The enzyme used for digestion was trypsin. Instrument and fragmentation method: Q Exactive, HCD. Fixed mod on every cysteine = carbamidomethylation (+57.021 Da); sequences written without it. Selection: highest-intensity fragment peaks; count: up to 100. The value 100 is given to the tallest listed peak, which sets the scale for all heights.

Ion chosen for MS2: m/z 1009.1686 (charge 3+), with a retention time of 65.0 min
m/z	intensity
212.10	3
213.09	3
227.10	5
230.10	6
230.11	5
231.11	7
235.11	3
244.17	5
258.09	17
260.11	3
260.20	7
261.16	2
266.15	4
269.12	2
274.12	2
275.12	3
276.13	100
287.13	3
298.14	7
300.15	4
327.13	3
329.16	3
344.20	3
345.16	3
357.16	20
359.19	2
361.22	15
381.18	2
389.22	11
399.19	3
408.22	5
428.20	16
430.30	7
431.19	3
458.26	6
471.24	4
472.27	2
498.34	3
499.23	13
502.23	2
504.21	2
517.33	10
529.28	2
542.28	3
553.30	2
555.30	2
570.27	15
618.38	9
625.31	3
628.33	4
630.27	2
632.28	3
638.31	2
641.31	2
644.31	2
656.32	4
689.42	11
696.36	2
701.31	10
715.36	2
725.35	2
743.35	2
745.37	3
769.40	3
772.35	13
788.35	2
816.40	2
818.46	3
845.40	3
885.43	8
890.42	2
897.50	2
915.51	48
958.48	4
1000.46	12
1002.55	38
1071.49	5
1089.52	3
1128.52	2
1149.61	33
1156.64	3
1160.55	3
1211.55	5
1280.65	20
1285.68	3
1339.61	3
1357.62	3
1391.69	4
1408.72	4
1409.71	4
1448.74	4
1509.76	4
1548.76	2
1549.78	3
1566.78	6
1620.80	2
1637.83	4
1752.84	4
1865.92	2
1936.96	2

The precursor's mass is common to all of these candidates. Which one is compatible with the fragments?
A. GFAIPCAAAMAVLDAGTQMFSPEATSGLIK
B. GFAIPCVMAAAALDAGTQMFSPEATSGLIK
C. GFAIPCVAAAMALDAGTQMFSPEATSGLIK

Choice C (GFAIPCVAAAMALDAGTQMFSPEATSGLIK).

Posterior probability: 99%
Interpreted peaks: 276.13 [b3], 915.51 [y9], 1002.55 [y10], 1149.61 [y11], 357.16 [PCV internal], 1280.65 [y12], 258.09 [PC internal], 428.20 [PCVA internal], 570.27 [PCVAAA internal], 361.22 [a4], 499.23 [PCVAA internal], 389.22 [b4], 689.42 [y7], 517.33 [y5], 618.38 [y6], 430.30 [y4], 260.20 [y2], 298.14 [PEA internal], 1566.78 [y15], 230.10 [PC-CO internal], 458.26 [y9^2], 227.10 [PE internal], 230.11 [TQ internal], 1409.71 [y13 iso1], 1752.84 [y17], 1408.72 [y13], 1391.69 [y13-NH3], 300.15 [ALD internal], 1637.83 [y16], 958.48 [b10], 1509.76 [y14], 745.37 [b7], 431.19 [MALD internal], 818.46 [y8], 1160.55 [b12], 235.11 [FS internal], 260.11 [CV internal], 1089.52 [b11], 399.19 [PEAT internal], 287.13 [GTQ internal], 345.16 [AAAM internal], 212.10 [TQ-H2O internal], 274.12 [AAM internal], 897.50 [y9-H2O], 1620.80 [y16-NH3], 1936.96 [y19], 1548.76 [y15-H2O], 1865.92 [y18], 269.12 [GTQ-H2O internal], 359.19 [TSGL internal], 816.40 [b8]